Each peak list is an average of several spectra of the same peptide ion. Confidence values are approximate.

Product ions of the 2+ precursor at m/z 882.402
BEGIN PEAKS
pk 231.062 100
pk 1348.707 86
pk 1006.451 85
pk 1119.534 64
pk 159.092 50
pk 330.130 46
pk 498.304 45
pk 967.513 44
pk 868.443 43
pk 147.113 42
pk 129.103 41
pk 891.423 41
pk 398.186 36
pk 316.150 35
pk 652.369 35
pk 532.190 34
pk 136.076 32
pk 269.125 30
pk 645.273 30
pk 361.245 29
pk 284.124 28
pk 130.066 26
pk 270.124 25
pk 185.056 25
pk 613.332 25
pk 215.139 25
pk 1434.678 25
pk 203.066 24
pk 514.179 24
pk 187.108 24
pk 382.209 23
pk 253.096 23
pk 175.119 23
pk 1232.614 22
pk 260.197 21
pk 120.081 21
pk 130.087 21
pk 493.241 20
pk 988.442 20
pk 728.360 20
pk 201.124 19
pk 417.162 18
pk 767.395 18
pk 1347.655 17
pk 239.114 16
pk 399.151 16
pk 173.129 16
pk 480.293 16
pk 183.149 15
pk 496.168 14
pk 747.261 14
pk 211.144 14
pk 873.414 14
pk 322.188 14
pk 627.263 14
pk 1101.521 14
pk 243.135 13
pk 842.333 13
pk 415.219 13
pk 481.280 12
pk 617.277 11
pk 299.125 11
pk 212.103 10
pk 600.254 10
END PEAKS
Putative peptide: N[Deamidated]DVSDLIDYDDHTLK (prob. 99%)
Mods: deamidation on N1
Intensity explained: 59%
Bond coverage: 13 of 14
Protein: Vitamin B12 transporter BtuB (btuB, P06129)
Position in protein: 458-472
Organism: Escherichia coli
Annotated peaks: 231.062 -> b2, 1006.451 -> y8, 1119.534 -> y9, 330.130 -> b3, 498.304 -> y4, 147.113 -> y1, 129.103 -> y1-H2O, 891.423 -> y7, 316.150 -> int SDL, 532.190 -> b5, 136.076 -> immonium Y, 645.273 -> b6, 361.245 -> y3, 613.332 -> y5, 215.139 -> int TL, 1434.678 -> y12, 203.066 -> a2, 514.179 -> b5-H2O, 187.108 -> int VS, 253.096 -> int DH, 1232.614 -> y10, 260.197 -> y2, 130.087 -> y1-NH3, 988.442 -> y8-H2O, 728.360 -> y6, 417.162 -> b4, 1347.655 -> y11, 239.114 -> int HT, 399.151 -> b4-H2O, 480.293 -> y4-H2O, 627.263 -> b6-H2O, 1101.521 -> y9-H2O, 415.219 -> int VSDL, 481.280 -> y4-NH3, 617.277 -> a6

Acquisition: Sampled organism(s): Escherichia coli. The peptide ions were fragmented by HCD.